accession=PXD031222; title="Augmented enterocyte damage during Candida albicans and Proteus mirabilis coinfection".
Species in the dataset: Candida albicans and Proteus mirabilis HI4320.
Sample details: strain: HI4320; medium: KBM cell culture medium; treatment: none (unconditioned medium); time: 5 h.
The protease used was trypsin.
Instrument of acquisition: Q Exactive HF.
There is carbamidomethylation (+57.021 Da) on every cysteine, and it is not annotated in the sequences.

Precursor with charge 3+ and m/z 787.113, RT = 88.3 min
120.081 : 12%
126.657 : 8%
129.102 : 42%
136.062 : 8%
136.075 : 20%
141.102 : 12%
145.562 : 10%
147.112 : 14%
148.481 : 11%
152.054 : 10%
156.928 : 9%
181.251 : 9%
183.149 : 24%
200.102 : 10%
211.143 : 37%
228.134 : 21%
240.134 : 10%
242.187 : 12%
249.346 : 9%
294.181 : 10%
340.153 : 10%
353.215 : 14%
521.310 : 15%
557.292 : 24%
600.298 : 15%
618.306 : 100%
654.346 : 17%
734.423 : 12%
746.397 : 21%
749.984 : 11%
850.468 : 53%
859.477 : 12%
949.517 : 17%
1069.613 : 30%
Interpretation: KELDAPPVVQAAAPLIKPGTSEK
Probability: 90%
Theoretical neutral mass: 2358.3159 Da; Matched intensity: 75%; Organism: Proteus mirabilis; Measured neutral mass: 2358.317 Da; Stretches of unproven order: K1-A5, P7-V8, Q10-A13, P14-L15, P18-E22
Identified fragments:
129.10,y1-H2O+
147.11,y1+
183.15,internal-PL-CO
200.10,internal-QA
211.14,internal-PL
228.13,internal-VQ
240.13,b2-H2O+
242.19,internal-IK
294.18,internal-PPV
353.22,b3-H2O+
557.29,b5+
600.30,y6-H2O+
618.31,y6+
654.35,b6+
746.40,y7+
850.47,b8+
859.48,y8+
949.52,b9+
1069.61,y10+